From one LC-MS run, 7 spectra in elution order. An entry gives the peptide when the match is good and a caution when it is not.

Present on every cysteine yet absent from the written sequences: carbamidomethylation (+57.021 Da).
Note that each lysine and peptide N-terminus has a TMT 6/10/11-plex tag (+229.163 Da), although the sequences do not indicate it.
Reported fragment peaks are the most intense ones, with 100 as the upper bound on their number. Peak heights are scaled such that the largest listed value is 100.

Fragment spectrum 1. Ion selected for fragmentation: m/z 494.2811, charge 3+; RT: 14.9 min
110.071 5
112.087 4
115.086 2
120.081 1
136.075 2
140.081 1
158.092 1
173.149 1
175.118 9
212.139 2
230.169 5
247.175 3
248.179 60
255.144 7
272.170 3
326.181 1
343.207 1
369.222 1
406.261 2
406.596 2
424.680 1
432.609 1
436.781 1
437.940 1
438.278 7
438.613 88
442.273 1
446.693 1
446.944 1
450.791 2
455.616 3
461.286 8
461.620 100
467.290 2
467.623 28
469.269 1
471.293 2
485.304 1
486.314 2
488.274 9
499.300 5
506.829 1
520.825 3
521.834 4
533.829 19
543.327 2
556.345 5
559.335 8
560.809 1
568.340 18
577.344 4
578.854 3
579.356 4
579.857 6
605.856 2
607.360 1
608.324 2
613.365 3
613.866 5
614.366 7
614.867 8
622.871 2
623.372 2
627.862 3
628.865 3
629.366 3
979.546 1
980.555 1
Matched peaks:
| m/z | ion |
|---|---|
| 112.087 | immonium R-NH3 |
| 158.092 | y_1-NH3 |
| 175.118 | y_1 |
| 230.169 | tag ion |
| 255.144 | y_2-NH3 |
| 272.170 | y_2 |
| 326.181 | y_3-NH3 |
| 343.207 | y_3 |
| 442.273 | y_4 |
| 450.791 | y_6++ |
| 461.620 | prec-H3PO4+++ |
| 471.293 | b_5-H3PO4++ |
| 485.304 | y_7-H3PO4++ |
| 488.274 | prec-H2O+++ |
| 520.825 | b_6-H3PO4++ |
| 533.829 | y_8-H3PO4++ |
| 543.327 | y_5 |
| 556.345 | b_7-H3PO4++ |
| 560.809 | b_6-H2O++ |
Top candidate: SPS[Phospho]KTVAPR 0.90; or S[Phospho]PSKTVAPR 0.05
These differ only in where the modification sits.
Modifications: phosphorylation on S3
Monoisotopic mass: 1479.8216 Da
From protein: Protein transport protein Sec61 subunit beta (sec61b, Q6DGH3)
Protein's organism: Danio rerio
Order not shown by the fragments: S1-S3

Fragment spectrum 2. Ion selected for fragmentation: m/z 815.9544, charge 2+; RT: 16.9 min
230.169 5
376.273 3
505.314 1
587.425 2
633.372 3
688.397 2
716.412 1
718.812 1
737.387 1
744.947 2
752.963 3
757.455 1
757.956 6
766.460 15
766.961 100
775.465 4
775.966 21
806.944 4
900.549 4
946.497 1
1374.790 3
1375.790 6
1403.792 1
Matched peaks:
| m/z | ion |
|---|---|
| 230.169 | tag ion |
| 376.273 | y_1 |
| 505.314 | y_2 |
| 587.425 | b_1 |
| 633.372 | y_3 |
| 716.412 | y_4-H3PO4 |
| 766.961 | prec-H3PO4++ |
| 806.944 | prec-H2O++ |
| 900.549 | b_4-H3PO4 |
| 946.497 | y_6-H3PO4 |
Top candidate: KTET[Phospho]QEK 0.80; or KT[Phospho]ETQEK 0.20
These differ only in where the modification sits.

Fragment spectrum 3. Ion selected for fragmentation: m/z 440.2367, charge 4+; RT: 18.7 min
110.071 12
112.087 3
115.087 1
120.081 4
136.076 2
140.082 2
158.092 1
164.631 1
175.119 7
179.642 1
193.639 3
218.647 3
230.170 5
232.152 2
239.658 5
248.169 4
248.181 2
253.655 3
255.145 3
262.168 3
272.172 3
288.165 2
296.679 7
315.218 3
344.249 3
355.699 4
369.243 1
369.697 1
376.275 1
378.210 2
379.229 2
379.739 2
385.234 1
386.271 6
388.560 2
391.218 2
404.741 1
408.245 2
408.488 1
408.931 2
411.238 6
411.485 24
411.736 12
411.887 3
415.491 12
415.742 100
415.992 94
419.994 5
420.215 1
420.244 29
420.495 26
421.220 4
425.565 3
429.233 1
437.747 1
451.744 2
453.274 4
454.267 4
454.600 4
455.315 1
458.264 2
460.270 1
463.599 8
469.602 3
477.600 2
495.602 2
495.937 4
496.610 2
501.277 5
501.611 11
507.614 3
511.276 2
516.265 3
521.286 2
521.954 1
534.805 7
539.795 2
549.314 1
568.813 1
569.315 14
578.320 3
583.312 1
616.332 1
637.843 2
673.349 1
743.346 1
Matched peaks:
| m/z | ion |
|---|---|
| 110.071 | immonium H |
| 112.087 | immonium R-NH3 |
| 120.081 | immonium F |
| 136.076 | immonium Y |
| 158.092 | y_1-NH3 |
| 175.119 | y_1 |
| 193.639 | b_1++ |
| 230.170 | tag ion |
| 253.655 | b_2-NH3++ |
| 255.145 | y_2-NH3 |
| 262.168 | b_2++ |
| 272.172 | y_2 |
| 296.679 | b_3-H3PO4++ |
| 315.218 | y_3++ |
| 378.210 | b_4-H3PO4++ |
| 379.739 | y_4++ |
| 386.271 | b_1 |
| 415.742 | prec-H3PO4++++ |
| 415.992 | prec-H3PO4++++ isotope |
| 451.744 | b_5-H3PO4++ |
| 453.274 | y_5++ |
| 516.265 | b_6-H3PO4++ |
| 534.805 | y_6++ |
| 569.315 | y_7-H3PO4++ |
| 637.843 | y_8-H3PO4++ |
Top candidate: RHS[Phospho]YFEKPR 0.99
Modifications: phosphorylation on S3
Monoisotopic mass: 1756.9180 Da
From protein: IK cytokine (ik, Q860B9)
Protein's organism: Danio rerio
Order not shown by the fragments: none

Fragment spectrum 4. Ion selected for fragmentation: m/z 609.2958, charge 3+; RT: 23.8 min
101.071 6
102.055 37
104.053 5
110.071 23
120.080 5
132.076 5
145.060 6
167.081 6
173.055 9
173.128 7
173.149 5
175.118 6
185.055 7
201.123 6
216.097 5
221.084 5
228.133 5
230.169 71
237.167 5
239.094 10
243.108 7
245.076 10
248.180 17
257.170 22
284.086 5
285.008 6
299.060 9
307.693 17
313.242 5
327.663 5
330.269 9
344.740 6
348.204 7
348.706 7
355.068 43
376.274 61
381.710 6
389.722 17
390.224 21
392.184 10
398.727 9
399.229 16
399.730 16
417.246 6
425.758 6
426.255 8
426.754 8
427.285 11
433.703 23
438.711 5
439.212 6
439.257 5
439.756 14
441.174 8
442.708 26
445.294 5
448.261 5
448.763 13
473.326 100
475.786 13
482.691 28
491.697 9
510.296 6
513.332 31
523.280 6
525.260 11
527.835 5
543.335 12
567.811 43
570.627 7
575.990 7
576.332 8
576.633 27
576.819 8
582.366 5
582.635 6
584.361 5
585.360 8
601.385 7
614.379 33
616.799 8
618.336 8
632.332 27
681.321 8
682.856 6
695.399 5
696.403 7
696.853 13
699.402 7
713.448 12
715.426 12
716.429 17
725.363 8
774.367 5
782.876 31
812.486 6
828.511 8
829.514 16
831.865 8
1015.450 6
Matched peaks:
| m/z | ion |
|---|---|
| 102.055 | immonium E |
| 104.053 | immonium M |
| 110.071 | immonium H |
| 230.169 | tag ion |
| 257.170 | y_2++ |
| 307.693 | y_3++ |
| 327.663 | b_4-H3PO4++ |
| 376.274 | y_1 |
| 392.184 | b_5-H3PO4++ |
| 441.174 | b_5++ |
| 442.708 | b_6-H3PO4++ |
| 482.691 | b_6-H2O++ |
| 491.697 | b_6++ |
| 513.332 | y_2 |
| 523.280 | b_3-H3PO4 |
| 576.633 | prec-H3PO4+++ |
| 614.379 | y_3 |
| 713.448 | y_4 |
| 1015.450 | b_7-H3PO4 |
Top candidate: S[Phospho]HSMETMVTHK 0.70; or SHS[Phospho]METMVTHK 0.30
These differ only in where the modification sits.
From protein: Rap1 GTPase-activating protein 2a isoform X1 (rap1gap2a, A0A8M9QHA0)
Protein's organism: Danio rerio

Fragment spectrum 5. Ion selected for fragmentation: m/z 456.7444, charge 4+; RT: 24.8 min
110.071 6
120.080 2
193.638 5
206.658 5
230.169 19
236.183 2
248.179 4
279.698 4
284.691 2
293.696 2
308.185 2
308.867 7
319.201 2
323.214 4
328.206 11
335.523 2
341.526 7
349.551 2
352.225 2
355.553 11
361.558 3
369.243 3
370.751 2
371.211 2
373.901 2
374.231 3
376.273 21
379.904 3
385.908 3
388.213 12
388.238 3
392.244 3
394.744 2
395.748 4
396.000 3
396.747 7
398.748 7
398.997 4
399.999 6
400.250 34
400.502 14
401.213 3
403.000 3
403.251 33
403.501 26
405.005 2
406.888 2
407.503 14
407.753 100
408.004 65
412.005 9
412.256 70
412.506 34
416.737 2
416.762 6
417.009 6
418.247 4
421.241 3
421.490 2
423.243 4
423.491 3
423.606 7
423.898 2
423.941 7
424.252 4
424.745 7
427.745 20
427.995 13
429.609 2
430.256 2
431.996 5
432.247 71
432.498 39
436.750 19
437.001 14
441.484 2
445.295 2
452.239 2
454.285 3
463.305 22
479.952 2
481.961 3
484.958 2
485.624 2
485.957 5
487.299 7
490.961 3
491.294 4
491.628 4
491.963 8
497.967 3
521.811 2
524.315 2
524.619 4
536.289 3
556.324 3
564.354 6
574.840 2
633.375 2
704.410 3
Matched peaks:
| m/z | ion |
|---|---|
| 193.638 | b_1++ |
| 230.169 | tag ion |
| 284.691 | b_3-H2O++ |
| 293.696 | b_3++ |
| 328.206 | b_4-H3PO4++ |
| 341.526 | b_6+++ |
| 376.273 | y_1 |
| 432.247 | prec-H3PO4++++ |
| 432.498 | prec-H3PO4++++ isotope |
| 445.295 | y_2-H2O |
| 452.239 | prec-H2O++++ |
| 463.305 | y_2 |
| 487.299 | y_7-H3PO4++ |
| 536.289 | y_7++ |
| 564.354 | y_3 |
| 633.375 | y_4-H3PO4 |
| 704.410 | y_5-H3PO4 |
Top candidate: RLSS[Phospho]LRAS[Phospho]TSK 0.50; or RLS[Phospho]SLRAS[Phospho]TSK 0.40
These differ only in where the modification sits.
From protein: 40S ribosomal protein S6 (rps6, Q6DHL6)
Protein's organism: Danio rerio

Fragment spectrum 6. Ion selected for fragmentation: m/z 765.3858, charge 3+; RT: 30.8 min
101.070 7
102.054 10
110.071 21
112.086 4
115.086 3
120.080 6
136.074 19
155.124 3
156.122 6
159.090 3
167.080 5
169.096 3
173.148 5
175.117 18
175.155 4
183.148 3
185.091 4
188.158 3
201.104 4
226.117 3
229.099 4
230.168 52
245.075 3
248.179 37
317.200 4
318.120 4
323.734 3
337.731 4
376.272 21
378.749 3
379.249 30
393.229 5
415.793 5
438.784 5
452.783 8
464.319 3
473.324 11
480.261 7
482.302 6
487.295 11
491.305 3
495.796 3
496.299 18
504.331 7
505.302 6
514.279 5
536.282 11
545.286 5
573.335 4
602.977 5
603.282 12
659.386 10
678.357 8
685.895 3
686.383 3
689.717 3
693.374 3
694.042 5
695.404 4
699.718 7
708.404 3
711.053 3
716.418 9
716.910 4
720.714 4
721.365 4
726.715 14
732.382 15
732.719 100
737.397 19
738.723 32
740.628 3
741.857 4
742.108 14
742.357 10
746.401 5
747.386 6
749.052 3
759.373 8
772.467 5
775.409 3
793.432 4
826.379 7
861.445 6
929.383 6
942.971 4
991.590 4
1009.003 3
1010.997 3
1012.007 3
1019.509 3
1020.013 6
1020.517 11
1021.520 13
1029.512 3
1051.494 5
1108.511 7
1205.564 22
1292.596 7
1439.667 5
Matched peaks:
| m/z | ion |
|---|---|
| 101.070 | immonium Q |
| 112.086 | immonium R-NH3 |
| 120.080 | immonium F |
| 136.074 | immonium Y |
| 175.117 | y_1 |
| 230.168 | tag ion |
| 317.200 | b_1 |
| 318.120 | y_2-NH3 |
| 337.731 | b_2++ |
| 379.249 | b_3-H3PO4++ |
| 452.783 | b_4-H3PO4++ |
| 496.299 | b_5-H3PO4++ |
| 536.282 | b_5-H2O++ |
| 545.286 | b_5++ |
| 573.335 | b_7-H3PO4++ |
| 603.282 | y_10++ |
| 685.895 | b_9-H3PO4++ |
| 732.719 | prec-H3PO4+++ |
| 759.373 | prec-H2O+++ |
| 793.432 | b_11-H3PO4++ |
| 826.379 | y_6 |
| 991.590 | b_5-H3PO4 |
| 1051.494 | y_8 |
| 1108.511 | y_9 |
| 1205.564 | y_10 |
| 1292.596 | y_11 |
| 1439.667 | y_12 |
Top candidate: SKT[Phospho]FSPGPQSQYICR 0.95
Modifications: phosphorylation on T3
Monoisotopic mass: 2293.1332 Da
From protein: Protein KIBRA (wwc1, A0ACD6B5Z6)
Protein's organism: Danio rerio
Order not shown by the fragments: P8-Q9, S10-C14

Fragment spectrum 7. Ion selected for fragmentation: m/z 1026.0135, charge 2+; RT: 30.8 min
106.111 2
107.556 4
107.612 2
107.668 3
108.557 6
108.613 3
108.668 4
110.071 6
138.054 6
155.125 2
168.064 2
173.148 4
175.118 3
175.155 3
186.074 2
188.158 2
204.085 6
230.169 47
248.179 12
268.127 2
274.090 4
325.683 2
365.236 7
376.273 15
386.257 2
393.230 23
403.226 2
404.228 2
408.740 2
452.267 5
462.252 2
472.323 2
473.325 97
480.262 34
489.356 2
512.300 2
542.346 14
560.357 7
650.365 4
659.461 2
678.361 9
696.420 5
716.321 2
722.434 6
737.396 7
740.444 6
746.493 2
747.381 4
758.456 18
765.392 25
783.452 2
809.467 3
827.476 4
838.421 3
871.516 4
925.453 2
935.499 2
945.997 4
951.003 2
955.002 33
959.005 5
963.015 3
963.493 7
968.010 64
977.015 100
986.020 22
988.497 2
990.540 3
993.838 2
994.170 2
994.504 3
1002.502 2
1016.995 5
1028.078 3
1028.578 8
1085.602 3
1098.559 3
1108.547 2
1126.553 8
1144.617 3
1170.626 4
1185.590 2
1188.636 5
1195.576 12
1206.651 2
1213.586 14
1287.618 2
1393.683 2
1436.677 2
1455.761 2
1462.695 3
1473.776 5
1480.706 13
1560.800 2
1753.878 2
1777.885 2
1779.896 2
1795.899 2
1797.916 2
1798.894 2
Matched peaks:
| m/z | ion |
|---|---|
| 230.169 | tag ion |
| 365.236 | a_1 |
| 376.273 | y_1 |
| 393.230 | b_1 |
| 452.267 | a_2 |
| 462.252 | b_2-H2O |
| 473.325 | y_2 |
| 480.262 | b_2 |
| 542.346 | y_3-H2O |
| 560.357 | y_3 |
| 650.365 | a_4 |
| 678.361 | b_4 |
| 737.396 | a_5 |
| 740.444 | y_5-H2O |
| 747.381 | b_5-H2O |
| 758.456 | y_5 |
| 765.392 | b_5 |
| 827.476 | y_6-H3PO4 |
| 925.453 | y_6 |
| 935.499 | a_7 |
| 963.493 | b_7 |
| 977.015 | prec-H3PO4++ |
| 990.540 | y_7-H3PO4 |
| 1016.995 | prec-H2O++ |
| 1098.559 | a_8 |
| 1108.547 | b_8-H2O |
| 1126.553 | b_8 |
| 1188.636 | y_9-H3PO4 |
| 1195.576 | b_9-H3PO4 |
| 1393.683 | b_11-H3PO4 |
| 1473.776 | y_12-H3PO4 |
| 1480.706 | b_12-H3PO4 |
| 1560.800 | y_13-H3PO4 |
Top candidate: YSPTSPTYS[Phospho]PTSPK 0.40; or YSPTSPTYSPT[Phospho]SPK 0.35; or YSPTSPTYSPTS[Phospho]PK 0.25
These differ only in where the modification sits.
From protein: DNA-directed RNA polymerase subunit (polr2a, A0A0R4IMS9)
Protein's organism: Danio rerio

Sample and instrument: Sample source (organism): Danio rerio. The study asks how loss of the fatty acid elongase elovl6 rewires lipid and glucose metabolism in zebrafish liver. Livers of wild-type and elovl6 knockout fish (three fish pooled per sample, three samples per genotype) were analysed by transcriptomics, TMT proteomics and TMT phosphoproteomics. These runs are high-pH fractions of one TMT-labelled, phosphopeptide-enriched pool holding both genotypes. Sample conditions: material: liver; extract: IMAC phosphopeptide enrichment; tmt mix: wild type and elovl6 knockout livers. Digestion of the proteins employed trypsin. MS/MS on Q Exactive Plus, fragmentation by HCD.